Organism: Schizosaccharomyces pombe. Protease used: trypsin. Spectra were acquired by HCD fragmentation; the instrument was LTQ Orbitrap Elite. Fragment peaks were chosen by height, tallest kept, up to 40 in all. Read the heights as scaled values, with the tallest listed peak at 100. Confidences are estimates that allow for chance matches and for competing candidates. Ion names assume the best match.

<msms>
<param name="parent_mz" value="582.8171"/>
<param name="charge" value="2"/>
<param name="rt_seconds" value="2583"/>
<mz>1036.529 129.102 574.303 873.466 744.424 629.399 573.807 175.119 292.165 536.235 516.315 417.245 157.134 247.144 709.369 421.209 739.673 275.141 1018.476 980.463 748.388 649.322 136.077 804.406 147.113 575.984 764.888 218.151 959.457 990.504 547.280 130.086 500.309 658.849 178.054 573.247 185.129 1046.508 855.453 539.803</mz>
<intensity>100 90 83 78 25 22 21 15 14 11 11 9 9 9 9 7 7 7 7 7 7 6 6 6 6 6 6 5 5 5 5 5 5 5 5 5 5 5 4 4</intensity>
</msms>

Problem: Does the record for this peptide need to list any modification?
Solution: No reportable modification.

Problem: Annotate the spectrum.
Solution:
  175.119 y1
  417.245 y3
  516.315 y4
  629.399 y5
  744.424 y6
  873.466 y7
  1036.529 y8
  292.165 b2
  421.209 b3
  536.235 b4
  649.322 b5
  748.388 b6
  855.453 y7-H2O
  275.141 b2-NH3
  573.807 prec-H2O(2+)
  574.303 prec-NH3(2+)
  136.077 imm Y

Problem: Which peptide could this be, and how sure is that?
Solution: KYEDIVLER
Confidence: firm, 99%
Next best: -

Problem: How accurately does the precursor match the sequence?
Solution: Expected m/z 582.8166; deviation +0.9 ppm.

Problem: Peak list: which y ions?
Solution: y1, y3, y4, y5, y6, y7 and y8.

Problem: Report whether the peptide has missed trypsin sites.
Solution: Cleavage did not occur after K1; the total is 1.